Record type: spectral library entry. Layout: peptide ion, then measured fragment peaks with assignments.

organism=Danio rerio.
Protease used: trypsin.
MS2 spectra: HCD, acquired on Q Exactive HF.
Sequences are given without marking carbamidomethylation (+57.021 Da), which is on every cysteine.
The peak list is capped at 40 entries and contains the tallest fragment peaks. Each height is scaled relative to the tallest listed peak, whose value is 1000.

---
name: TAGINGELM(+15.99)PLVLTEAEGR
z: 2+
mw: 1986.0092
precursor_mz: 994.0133
msms:
- {moz: 120.506, int: 35}
- {moz: 129.103, int: 44}
- {moz: 143.118, int: 54}
- {moz: 173.092, int: 58, annotation: "b(2)"}
- {moz: 175.119, int: 35, annotation: "y(1)"}
- {moz: 230.114, int: 194, annotation: "b(3)"}
- {moz: 232.141, int: 82, annotation: "y(2)"}
- {moz: 301.115, int: 44, annotation: "internal-NGE"}
- {moz: 315.203, int: 112, annotation: "a(4)"}
- {moz: 343.198, int: 46, annotation: "b(4)"}
- {moz: 432.221, int: 75, annotation: "y(4)"}
- {moz: 440.217, int: 37, annotation: "b(5)-17"}
- {moz: 457.243, int: 42, annotation: "b(5)"}
- {moz: 497.239, int: 59, annotation: "b(6)-17"}
- {moz: 561.259, int: 78, annotation: "y(5)"}
- {moz: 625.297, int: 50, annotation: "b(7)-18"}
- {moz: 626.280, int: 70, annotation: "b(7)-17"}
- {moz: 643.303, int: 44, annotation: "b(7)"}
- {moz: 662.313, int: 172, annotation: "y(6)"}
- {moz: 721.351, int: 35}
- {moz: 738.377, int: 36, annotation: "b(8)-18"}
- {moz: 756.393, int: 46, annotation: "b(8)"}
- {moz: 775.396, int: 336, annotation: "y(7)"}
- {moz: 874.468, int: 101, annotation: "y(8)"}
- {moz: 875.455, int: 45}
- {moz: 885.413, int: 46, annotation: "b(9)-18"}
- {moz: 886.405, int: 45, annotation: "b(9)-17"}
- {moz: 903.429, int: 43, annotation: "b(9)"}
- {moz: 962.015, int: 84, annotation: "prec-64^2"}
- {moz: 1084.602, int: 1000, annotation: "y(10)"}
- {moz: 1167.639, int: 162, annotation: "y(11)-64"}
- {moz: 1231.638, int: 238, annotation: "y(11)"}
- {moz: 1280.722, int: 153, annotation: "y(12)-64"}
- {moz: 1344.721, int: 153, annotation: "y(12)"}
- {moz: 1466.789, int: 102, annotation: "y(14)-64"}
- {moz: 1473.747, int: 37, annotation: "y(13)"}
- {moz: 1530.794, int: 107, annotation: "y(14)"}
- {moz: 1580.843, int: 74}
- {moz: 1581.825, int: 53}
- {moz: 1644.821, int: 94, annotation: "y(15)"}
Posterior probability: 99%